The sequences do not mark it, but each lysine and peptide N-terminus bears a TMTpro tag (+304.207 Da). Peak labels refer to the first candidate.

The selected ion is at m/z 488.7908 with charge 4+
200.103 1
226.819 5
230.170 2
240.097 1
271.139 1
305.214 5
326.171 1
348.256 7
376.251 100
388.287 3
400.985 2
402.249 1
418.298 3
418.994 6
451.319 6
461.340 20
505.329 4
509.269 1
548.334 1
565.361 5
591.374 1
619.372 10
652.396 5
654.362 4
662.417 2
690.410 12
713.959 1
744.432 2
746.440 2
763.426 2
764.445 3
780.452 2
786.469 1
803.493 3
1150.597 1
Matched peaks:
  271.139 int. AAQ
  305.214 intact tag
  418.298 b1
  451.319 y1
  505.329 b2
  548.334 y2-NH3
  565.361 y2
  591.374 a3
  619.372 b3
  652.396 y3
  662.417 a4
  690.410 b4
  763.426 y4-NH3
  780.452 y4
  786.469 b5-NH3
  803.493 b5
Top candidate: LSNALVAAQQSNK
Estimated probability: 99%
Intensity explained: 28%; Bonds covered: 9 of 12; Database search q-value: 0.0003; Species: Bdellovibrio bacteriovorus; Measured neutral mass: 1951.134 Da; Stretches of unproven order: V6-Q9

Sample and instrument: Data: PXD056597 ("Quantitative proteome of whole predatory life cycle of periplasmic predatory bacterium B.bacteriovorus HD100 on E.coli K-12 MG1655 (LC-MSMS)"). The sample was obtained from Bdellovibrio bacteriovorus HD100. Sample conditions: strain: HD100 and K-12 MG1655; material: cell pellet; genotype: wild type; medium: Ca/HEPES buffer. The proteins had been digested by trypsin. Measured on Orbitrap Fusion Lumos.